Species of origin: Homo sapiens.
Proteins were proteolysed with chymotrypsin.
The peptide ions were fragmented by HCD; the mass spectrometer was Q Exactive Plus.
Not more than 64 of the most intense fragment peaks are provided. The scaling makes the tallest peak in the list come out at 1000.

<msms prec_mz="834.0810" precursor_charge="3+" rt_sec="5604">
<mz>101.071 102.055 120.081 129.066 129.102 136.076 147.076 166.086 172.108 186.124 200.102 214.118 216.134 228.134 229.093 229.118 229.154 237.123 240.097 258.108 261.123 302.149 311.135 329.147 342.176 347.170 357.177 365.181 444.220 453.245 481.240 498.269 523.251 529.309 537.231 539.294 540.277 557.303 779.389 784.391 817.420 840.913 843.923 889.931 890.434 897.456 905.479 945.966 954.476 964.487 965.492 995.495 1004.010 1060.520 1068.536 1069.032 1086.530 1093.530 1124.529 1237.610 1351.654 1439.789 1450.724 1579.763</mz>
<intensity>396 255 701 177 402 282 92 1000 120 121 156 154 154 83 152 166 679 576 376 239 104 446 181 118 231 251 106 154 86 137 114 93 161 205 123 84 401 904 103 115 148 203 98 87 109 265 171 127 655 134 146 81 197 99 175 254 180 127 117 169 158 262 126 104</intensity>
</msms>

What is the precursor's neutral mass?
Evaluating 3 × (m/z − 1.00728) gives 2499.221 Da.

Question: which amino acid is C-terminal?
Phenylalanine (F).

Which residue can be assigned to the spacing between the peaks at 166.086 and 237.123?
gap=71.037; residue=alanine (A); residue mass=71.037

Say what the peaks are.
166.09 [y1 +F], 237.12 [y2 +A], 365.18 [y3 +Q], 216.13 [b2 +SK], 444.22 [b4 +NN], 557.30 [b5 +I], 817.42 [b7 +PY], 964.49 [b8 +F], 1093.53 [b9 +E], 840.91 [b15^2], 897.46 [b16^2 +I], 954.48 [b17^2 +N], 1004.01 [b18^2 +V], 1068.54 [b19^2 +E], 347.17 [y3-H2O], 539.29 [b5-H2O], 540.28 [b5-NH3], 945.97 [b17-NH3^2], 995.50 [b18-NH3^2], 529.31 [a5], 172.11 [QA-CO internal], 186.12 [NV-CO internal], 200.10 [QA internal], 214.12 [NV internal], 228.13 [NI internal], 229.09 [NN internal], 229.12 [VE internal], 240.10 [EQ-H2O internal], 258.11 [EQ internal], 261.12 [PY internal], 311.14 [EQA-H2O internal], 329.15 [EQA internal], 342.18 [NNI internal], 357.18 [VEQ internal], 537.23 [PYFE internal], 101.07 [Imm-Q], 102.06 [Imm-E], 120.08 [Imm-F], 136.08 [Imm-Y], 965.49 [b8 13C], 1069.03 [b19^2 13C]

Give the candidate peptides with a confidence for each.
{"SKNNIPYFETSAKEAINVEQAF": "99%"}